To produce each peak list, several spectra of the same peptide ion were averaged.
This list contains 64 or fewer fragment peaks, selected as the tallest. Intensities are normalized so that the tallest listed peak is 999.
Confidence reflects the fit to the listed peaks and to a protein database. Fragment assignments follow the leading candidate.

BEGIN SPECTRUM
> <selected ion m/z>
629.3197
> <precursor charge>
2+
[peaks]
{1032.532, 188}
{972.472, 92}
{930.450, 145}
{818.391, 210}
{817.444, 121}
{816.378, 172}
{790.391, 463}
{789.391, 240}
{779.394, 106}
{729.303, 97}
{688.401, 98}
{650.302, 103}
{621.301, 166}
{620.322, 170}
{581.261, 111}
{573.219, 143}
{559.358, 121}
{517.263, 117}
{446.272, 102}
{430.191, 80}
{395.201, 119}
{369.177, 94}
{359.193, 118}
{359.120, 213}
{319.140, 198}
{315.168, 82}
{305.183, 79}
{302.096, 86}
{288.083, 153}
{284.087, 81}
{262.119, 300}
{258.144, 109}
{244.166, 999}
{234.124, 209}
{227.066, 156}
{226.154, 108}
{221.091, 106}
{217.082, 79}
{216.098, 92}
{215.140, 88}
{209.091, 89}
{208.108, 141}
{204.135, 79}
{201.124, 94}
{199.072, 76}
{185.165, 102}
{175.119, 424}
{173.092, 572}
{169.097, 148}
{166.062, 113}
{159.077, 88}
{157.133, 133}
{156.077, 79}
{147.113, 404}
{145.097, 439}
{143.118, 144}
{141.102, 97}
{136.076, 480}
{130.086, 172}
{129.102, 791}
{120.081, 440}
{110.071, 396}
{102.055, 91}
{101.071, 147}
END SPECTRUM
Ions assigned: y1-H2O at 129.102, y1-NH3 at 130.086, a2 at 145.097, y1 at 147.113, b2 at 173.092, y2-H2O at 226.154, y2 at 244.166, internal-N[Deamidated]GD at 288.083, internal-N[Deamidated]GDA at 359.120, y3 at 359.193, parent-H2O 2+ at 620.322, y8 at 816.378, y10 at 972.472
Putative peptide: TAIGVN[Deamidated]GDAVDPK
Confidence in the match: 0.99
Formula: C53H88N14O21 | Matched intensity: 36% | Cleavages seen: 6 of 12 | Taxon: Escherichia coli | Order taken from the database: T1-A2, G4-V5, N6-V10

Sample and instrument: The sample under study is from Escherichia coli. Fragmentation = HCD.